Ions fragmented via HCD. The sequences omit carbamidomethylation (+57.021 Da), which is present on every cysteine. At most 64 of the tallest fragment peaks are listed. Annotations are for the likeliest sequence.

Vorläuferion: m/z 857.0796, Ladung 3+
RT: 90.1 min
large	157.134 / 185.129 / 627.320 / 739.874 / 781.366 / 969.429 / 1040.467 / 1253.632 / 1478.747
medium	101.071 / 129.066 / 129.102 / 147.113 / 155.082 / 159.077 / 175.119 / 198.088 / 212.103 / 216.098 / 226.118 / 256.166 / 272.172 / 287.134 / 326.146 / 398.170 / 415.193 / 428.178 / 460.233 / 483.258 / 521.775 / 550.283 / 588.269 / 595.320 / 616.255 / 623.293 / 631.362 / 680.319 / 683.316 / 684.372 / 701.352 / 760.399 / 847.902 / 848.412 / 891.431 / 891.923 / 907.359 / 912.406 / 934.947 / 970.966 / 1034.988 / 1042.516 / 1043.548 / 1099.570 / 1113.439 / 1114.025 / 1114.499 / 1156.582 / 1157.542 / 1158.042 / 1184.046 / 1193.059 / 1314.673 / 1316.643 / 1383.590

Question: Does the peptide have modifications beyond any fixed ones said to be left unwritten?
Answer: The answer is no.

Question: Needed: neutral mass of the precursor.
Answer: Take the m/z, subtract 1.00728, multiply what remains by 3, and you get 2568.217 Da.

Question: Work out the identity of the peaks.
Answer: 101.071 = internal GA-CO, 129.066 = internal GA, 129.102 = y(1)-H2O+, 147.113 = y(1)+, 155.082 = internal PG, 157.134 = a(2)+, 159.077 = internal AS, 185.129 = b(2)+, 198.088 = internal ASG-H2O, 212.103 = internal PGG, 216.098 = internal ASG, 226.118 = internal PGA, 256.166 = b(3)+, 483.258 = b(6)-H2O+, 521.775 = y(11)++, 550.283 = y(12)++, 627.320 = y(14)++, 631.362 = y(6)+, 701.352 = b(8)+, 739.874 = y(17)++, 760.399 = y(7)+, 847.902 = y(19)++, 891.431 = y(20)++, 934.947 = y(21)++, 1034.988 = y(23)++, 1099.570 = y(12)+, 1114.025 = y(25)++, 1156.582 = y(13)+, 1157.542 = y(26)++, 1158.042 = y(26)++ isotope, 1184.046 = y(27)-H2O++, 1193.059 = y(27)++, 1253.632 = y(14)+, 1478.747 = y(17)+

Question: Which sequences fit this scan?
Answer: ALASGTEASSTDPGAPGGPGGAEGPMAKK - very strong

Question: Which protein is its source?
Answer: Ubiquitin-conjugating enzyme E2 S (UBE2S, Q16763), residues 170 to 198.

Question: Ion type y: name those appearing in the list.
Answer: y1, y6, y7, y11, y12, y13, y14, y17, y19, y20, y21, y23, y25, y26 and y27.